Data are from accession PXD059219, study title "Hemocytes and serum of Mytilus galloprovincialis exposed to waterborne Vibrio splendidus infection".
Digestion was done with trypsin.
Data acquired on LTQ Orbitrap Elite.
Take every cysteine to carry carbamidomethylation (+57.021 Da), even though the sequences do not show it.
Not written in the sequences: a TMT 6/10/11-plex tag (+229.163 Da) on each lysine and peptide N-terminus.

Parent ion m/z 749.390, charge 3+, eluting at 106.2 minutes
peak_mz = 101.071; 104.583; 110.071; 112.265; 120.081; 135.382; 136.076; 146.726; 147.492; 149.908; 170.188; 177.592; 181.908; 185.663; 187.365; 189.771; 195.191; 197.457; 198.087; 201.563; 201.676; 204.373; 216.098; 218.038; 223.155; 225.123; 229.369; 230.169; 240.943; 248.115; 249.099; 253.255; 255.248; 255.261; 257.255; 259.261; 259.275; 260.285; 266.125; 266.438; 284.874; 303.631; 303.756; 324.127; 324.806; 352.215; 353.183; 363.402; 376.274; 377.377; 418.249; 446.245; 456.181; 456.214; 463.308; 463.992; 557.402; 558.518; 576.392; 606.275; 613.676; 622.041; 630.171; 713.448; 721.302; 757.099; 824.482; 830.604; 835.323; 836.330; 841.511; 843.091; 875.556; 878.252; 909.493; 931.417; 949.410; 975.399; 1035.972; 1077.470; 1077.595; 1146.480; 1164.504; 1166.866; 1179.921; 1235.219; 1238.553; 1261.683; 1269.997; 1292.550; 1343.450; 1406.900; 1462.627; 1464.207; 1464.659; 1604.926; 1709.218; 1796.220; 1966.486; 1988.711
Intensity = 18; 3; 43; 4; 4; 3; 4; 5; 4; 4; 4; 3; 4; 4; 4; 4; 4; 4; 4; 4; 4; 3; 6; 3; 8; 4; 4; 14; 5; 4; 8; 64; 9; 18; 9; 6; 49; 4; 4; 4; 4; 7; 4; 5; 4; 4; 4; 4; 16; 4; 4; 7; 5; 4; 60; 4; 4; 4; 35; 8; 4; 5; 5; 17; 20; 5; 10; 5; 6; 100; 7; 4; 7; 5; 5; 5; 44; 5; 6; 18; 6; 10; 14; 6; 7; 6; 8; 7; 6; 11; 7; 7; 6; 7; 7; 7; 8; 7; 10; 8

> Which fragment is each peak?
m/z 376.274: y1
m/z 463.308: y2
m/z 576.392: y3
m/z 713.448: y4
m/z 841.511: y5
m/z 446.245: b2
m/z 606.275: b3
m/z 721.302: b4
m/z 836.330: b5
m/z 949.410: b6
m/z 1077.470: b7
m/z 1164.504: b8
m/z 1292.550: b9
m/z 223.155: y2-H2O²⁺
m/z 824.482: y5-NH3
m/z 1146.480: b8-H2O
m/z 418.249: a2
m/z 198.087: internal-QS-H2O
m/z 216.098: internal-QS
m/z 266.125: internal-QH
m/z 101.071: imm(Q)
m/z 110.071: imm(H)
m/z 230.169: whole tag

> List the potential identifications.
SECDDLQSQLQHISK
Est. probability: 99%
Also possible: n/a